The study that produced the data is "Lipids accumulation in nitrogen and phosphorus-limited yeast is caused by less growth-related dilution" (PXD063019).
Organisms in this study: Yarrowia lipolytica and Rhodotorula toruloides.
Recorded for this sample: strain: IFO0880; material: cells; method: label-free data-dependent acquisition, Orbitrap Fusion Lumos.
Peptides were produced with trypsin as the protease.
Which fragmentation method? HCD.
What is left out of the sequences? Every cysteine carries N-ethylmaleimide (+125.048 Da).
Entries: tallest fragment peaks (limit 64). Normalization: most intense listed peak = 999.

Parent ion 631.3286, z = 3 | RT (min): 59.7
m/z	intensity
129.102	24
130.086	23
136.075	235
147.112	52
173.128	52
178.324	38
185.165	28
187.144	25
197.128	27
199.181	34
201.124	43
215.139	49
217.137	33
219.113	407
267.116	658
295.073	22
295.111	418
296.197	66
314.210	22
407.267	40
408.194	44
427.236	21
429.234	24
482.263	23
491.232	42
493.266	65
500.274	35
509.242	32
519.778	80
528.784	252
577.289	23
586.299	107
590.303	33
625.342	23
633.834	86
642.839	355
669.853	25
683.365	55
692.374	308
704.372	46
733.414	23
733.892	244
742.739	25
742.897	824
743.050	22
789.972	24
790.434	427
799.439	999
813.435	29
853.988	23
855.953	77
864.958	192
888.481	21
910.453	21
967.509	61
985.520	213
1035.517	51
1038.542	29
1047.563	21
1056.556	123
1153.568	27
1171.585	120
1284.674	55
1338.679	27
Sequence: YMITVIDAPGH(ox)RDFIK, about even; alternatively YMITVIDAP(ox)GHRDFIK, less likely
The site of the modification is ambiguous.
Precursor neutral mass: 1890.964 Da
Marked peaks for the first candidate: 129.102 = y(1)-18; 130.086 = y(1)-17; 136.075 = imm. Y; 147.112 = y(1); 173.128 = int(TV-28); 187.144 = int(IT-28); 197.128 = int(IT-18); 201.124 = int(TV); 215.139 = int(IT); 267.116 = a(2); 295.111 = b(2); 296.197 = int(ITV-18); 314.210 = int(ITV); 407.267 = y(3); 408.194 = b(3); 429.234 = int(TVID); 491.232 = b(4)-18; 493.266 = y(8)(2+); 509.242 = b(4); 519.778 = y(9)-18(2+); 528.784 = y(9)(2+); 577.289 = y(10)-18(2+); 586.299 = y(10)(2+); 590.303 = b(5)-18; 633.834 = y(11)-18(2+); 642.839 = y(11)(2+); 683.365 = y(12)-18(2+); 692.374 = y(12)(2+); 733.892 = y(13)-18(2+); 742.897 = y(13)(2+); 790.434 = y(14)-18(2+); 799.439 = y(14)(2+); 813.435 = y(6)-18; 855.953 = y(15)-18(2+); 864.958 = y(15)(2+); 967.509 = y(8)-18; 985.520 = y(8); 1038.542 = y(9)-18; 1056.556 = y(9); 1153.568 = y(10)-18; 1171.585 = y(10); 1284.674 = y(11)